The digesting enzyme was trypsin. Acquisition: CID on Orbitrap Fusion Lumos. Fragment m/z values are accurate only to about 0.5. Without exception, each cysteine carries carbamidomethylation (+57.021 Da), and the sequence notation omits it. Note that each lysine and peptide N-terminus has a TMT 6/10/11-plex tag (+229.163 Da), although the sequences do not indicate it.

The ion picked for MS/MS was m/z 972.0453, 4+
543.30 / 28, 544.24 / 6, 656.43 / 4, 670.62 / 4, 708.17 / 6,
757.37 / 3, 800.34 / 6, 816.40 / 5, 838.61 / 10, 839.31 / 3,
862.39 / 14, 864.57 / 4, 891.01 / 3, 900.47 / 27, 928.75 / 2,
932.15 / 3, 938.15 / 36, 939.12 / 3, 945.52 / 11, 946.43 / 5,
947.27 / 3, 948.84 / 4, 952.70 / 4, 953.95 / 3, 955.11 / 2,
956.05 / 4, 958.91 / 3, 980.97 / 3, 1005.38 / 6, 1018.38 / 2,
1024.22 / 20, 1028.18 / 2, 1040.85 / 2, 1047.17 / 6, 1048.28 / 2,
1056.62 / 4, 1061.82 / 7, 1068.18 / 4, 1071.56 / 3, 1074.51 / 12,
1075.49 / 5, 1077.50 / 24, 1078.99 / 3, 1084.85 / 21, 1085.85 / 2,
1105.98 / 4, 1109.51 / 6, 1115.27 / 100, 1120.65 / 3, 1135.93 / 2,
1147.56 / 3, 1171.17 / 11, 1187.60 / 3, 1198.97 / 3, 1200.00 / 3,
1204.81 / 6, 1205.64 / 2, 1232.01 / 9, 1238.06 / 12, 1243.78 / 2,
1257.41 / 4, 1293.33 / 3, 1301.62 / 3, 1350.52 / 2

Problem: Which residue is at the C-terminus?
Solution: Arginine, i.e. R.

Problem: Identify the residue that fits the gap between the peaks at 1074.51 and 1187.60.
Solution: Taking the difference yields 113.09, in agreement with leucine or isoleucine (L/I), residue mass 113.08.

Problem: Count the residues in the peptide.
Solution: Peptide length = 29 residues.

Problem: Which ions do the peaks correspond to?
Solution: 543.30 (y5), 544.24 (y5 M+1), 656.43 (y6), 816.40 (y7), 838.61 (b17+++), 862.39 (b18+++), 900.47 (b4 or b19+++), 938.15 (b20+++), 945.52 (y8), 946.43 (y8 M+1), 1024.22 (b22+++), 1074.51 (y9), 1075.49 (y9 M+1), 1077.50 (b23+++), 1115.27 (b24+++), 1171.17 (b26+++), 1187.60 (y10), 1232.01 (b28-H2O+++ or b28-NH3+++), 1238.06 (b28+++), 1257.41 (b17++), 1301.62 (y11)

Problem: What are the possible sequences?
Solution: KLSLELGGKNPAIIFEDANLEECIPATVR (confidence 99%)

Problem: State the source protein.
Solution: 2-aminomuconic semialdehyde dehydrogenase (Aldh8a1, D3ZXY4), residues 249 to 277 (other genes whose proteins hold it: 1).

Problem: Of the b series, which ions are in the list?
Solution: b17, b18, b20, b22, b23, b24, b26 and b28.

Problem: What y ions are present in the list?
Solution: y5, y6, y7, y8, y9, y10 and y11.